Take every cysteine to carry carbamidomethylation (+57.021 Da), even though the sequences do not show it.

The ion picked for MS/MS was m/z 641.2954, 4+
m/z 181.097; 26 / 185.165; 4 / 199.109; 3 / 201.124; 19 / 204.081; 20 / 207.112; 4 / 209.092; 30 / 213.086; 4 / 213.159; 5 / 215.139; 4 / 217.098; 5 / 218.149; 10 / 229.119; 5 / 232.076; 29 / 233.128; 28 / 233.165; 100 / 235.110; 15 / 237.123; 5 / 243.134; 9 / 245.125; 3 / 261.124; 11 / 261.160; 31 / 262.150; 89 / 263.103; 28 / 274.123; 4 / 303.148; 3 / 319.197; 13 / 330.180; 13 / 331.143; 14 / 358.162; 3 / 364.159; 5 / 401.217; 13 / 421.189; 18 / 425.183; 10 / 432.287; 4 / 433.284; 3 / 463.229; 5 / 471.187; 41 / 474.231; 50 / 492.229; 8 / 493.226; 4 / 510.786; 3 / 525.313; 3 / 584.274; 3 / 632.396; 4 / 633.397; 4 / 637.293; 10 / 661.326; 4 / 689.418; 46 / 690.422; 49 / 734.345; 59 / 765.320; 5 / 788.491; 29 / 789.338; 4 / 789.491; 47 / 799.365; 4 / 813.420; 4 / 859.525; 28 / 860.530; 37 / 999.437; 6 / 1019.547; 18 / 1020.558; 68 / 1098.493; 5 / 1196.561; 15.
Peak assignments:
- 262.150: y(2)
- 474.231: y(4)
- 637.293: y(5)
- 734.345: y(6)
- 1196.561: y(10)
- 799.365: y(13)(2+)
- 245.125: y(2)-NH3
- 209.092: b(2)-H2O
- 471.187: b(4)-H2O
- 584.274: b(5)-H2O
- 199.109: a(2)
- 358.162: int. DLE
- 364.159: int. PHE
- 463.229: int. PHEV
Proposed peptides:
  EPFDLEAYYTHPHEVPYPDSR [good]
Monoisotopic mass: 2561.1499 Da
Precursor mass error: +1.0 ppm
Backbone bonds with an ion: 6 of 20
From protein: Heat shock 70 kDa protein 4L (H0YV26)
Residues: 438-458
Measured neutral mass: 2561.152 Da
Further peaks fit a co-eluting peptide: FLCAVGTVLTAK [z=2] - y(2) 218.149, b(2) 261.160, y(3) 319.197, b(3) 421.189, b(4) 492.229, y(6) 632.396, y(7) 689.418, y(8) 788.491, y(9) 859.525, y(10) 1019.547

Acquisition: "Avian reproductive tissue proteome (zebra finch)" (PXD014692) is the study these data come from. The sample originates from Taeniopygia guttata. Cleaved with trypsin. Instrument used: Q Exactive. Fragmentation used: HCD.